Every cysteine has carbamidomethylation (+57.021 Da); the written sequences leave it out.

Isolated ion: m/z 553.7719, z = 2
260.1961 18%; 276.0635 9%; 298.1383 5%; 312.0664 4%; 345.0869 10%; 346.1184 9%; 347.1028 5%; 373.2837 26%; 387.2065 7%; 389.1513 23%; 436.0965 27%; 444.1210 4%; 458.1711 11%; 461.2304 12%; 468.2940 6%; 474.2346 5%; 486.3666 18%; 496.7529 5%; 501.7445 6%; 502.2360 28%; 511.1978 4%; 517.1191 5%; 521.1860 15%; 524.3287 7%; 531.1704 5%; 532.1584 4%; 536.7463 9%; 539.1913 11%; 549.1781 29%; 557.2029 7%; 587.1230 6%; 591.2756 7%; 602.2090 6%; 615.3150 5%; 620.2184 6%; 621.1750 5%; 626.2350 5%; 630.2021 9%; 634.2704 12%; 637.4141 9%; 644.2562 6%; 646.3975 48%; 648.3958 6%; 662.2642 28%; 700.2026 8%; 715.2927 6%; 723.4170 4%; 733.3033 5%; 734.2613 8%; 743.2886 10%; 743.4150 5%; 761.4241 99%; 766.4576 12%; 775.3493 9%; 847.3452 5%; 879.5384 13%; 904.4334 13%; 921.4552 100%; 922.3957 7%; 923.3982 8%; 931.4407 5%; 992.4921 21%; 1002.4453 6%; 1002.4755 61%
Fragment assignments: y7 at 921.4552; y6 at 761.4241; y5 at 646.3975; internal-CDCL at 549.1781; internal-DCLL at 502.2360; internal-CDC at 436.0965; y3 at 373.2837; internal-DCL at 389.1513; y8 at 992.4921; y4 at 486.3666; y2 at 260.1961; y7-NH3 at 904.4334; y7++ at 461.2304; b3 at 346.1184; internal-CD at 276.0635; b6 at 734.2613; internal-CLL at 387.2065; b5 at 621.1750; y8++ at 496.7529; internal-ACD at 347.1028; y6-H2O at 743.4150; b7 at 847.3452; b4-NH3 at 444.1210
Candidate: NACDCLLLK (99%)
Mods: only the fixed ones; Elemental formula: C45H79N13O15S2; Monoisotopic mass: 1105.5260 Da; Precursor error: +2.9 ppm; Share of listed intensity explained: 58%; Bonds covered: 7 of 8; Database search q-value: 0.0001; Measured neutral mass: 1105.529 Da; Order taken from the database: L8-K9

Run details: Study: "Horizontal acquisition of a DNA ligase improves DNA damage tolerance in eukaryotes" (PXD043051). Sampled organism(s): Adineta vaga. Protease: trypsin. Spectra were acquired on timsTOF Pro.